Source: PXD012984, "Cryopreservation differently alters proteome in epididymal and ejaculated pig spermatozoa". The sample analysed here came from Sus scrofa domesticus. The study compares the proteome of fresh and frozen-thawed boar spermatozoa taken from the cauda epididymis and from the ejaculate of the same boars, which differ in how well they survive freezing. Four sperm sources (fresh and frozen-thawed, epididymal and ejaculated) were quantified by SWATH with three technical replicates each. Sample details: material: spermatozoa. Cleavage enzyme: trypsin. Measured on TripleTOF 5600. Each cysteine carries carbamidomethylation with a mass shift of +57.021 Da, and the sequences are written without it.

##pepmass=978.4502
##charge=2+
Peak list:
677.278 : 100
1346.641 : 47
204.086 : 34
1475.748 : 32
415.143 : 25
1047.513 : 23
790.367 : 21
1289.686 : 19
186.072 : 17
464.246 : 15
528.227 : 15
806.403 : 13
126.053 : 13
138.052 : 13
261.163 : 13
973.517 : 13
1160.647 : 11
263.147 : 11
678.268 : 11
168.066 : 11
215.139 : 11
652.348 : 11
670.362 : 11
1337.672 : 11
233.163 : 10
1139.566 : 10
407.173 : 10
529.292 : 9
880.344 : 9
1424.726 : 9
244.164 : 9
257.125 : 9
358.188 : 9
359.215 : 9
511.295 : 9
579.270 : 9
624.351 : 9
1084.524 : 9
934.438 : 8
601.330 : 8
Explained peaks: -
Best match: not identified
Precursor neutral mass: 1954.886 Da